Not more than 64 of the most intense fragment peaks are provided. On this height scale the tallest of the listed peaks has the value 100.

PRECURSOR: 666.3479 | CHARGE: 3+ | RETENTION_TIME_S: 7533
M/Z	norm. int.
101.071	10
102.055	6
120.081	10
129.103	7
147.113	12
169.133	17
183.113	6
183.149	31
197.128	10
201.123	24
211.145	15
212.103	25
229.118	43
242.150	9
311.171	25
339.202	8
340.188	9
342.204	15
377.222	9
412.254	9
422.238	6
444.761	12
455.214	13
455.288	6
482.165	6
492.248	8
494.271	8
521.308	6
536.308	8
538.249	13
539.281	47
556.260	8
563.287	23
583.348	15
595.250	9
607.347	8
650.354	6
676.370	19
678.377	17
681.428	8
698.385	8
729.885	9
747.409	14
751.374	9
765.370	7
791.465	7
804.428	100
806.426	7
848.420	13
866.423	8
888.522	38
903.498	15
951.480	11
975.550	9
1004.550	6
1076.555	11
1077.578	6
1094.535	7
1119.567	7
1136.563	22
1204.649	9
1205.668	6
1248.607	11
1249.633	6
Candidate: LDPNVPIEDTVGAIADMVK
ID confidence: very high, 99%
Modifications: none | Molecular formula: C87H145N21O30S | Explained intensity: 61% | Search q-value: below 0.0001 | Precursor neutral mass: 1996.022 Da | Order not shown by the fragments: L1-D2, P3-V5, P6-I7, M17-V18
Interpreted peaks: 147.11 y1 | 377.22 y3 | 492.25 y4 | 563.29 y5 | 676.37 y6 | 747.41 y7 | 804.43 y8 | 903.50 y9 | 1004.55 y10 | 1119.57 y11 | 1248.61 y12 | 729.89 y14++ | 229.12 b2 | 539.28 b5 | 1094.54 b10 | 129.10 y1-H2O | 201.12 a2 | 169.13 int VP-CO | 183.15 int PI-CO | 197.13 int VP | 211.15 int PI | 212.10 int PN | 242.15 int GAI | 311.17 int PNV | 340.19 int PIE | 455.21 int PIED | 521.31 int PNVPI | 556.26 int PIEDT | 650.35 int PNVPIE | 102.06 Imm-E
Apparently also in the isolation window: VELLQPLGATSPIAAFLEK (3+), giving 342.20 b3 | 455.29 b4 | 536.31 y4 | 583.35 b5 | 607.35 y5 | 791.47 y7 | 888.52 y8 | 975.55 y9

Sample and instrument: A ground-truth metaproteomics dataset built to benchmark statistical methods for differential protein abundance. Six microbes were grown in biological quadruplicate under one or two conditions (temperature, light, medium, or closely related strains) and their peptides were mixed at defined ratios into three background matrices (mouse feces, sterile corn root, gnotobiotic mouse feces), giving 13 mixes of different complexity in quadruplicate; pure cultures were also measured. Proteolysis was carried out with trypsin. Fragment spectra were generated by HCD and measured on Orbitrap Exploris 480.